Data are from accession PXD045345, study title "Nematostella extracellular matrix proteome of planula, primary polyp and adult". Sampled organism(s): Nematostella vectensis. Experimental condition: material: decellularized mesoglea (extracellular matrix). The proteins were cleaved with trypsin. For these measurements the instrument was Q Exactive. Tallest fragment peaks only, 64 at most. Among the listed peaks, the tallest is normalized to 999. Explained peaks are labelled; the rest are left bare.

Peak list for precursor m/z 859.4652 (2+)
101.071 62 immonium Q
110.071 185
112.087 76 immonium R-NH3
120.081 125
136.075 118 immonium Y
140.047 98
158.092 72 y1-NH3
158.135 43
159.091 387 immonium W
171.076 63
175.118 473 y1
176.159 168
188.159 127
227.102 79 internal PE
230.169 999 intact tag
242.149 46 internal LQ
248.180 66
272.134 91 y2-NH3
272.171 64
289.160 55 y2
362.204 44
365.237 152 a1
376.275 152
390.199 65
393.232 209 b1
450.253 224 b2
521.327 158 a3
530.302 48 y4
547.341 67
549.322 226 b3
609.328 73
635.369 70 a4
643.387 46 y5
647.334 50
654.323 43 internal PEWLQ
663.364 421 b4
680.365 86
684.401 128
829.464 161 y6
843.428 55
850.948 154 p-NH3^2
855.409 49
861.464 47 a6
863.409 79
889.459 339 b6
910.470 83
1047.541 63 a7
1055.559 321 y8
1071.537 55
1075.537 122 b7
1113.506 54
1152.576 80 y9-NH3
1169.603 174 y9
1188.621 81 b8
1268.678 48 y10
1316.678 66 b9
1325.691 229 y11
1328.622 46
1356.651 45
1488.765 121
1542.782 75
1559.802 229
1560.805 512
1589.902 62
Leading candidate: [+229.1629]-YGVNPEWLQINR
Conf.: 99%
Mods: a TMT 6/10/11-plex tag on the N-terminus
Chemical formula: C76[13C]4H121N20[15N]O21
Intensity explained: 66%
Backbone bonds with an ion: 10 of 11
Species: Nematostella vectensis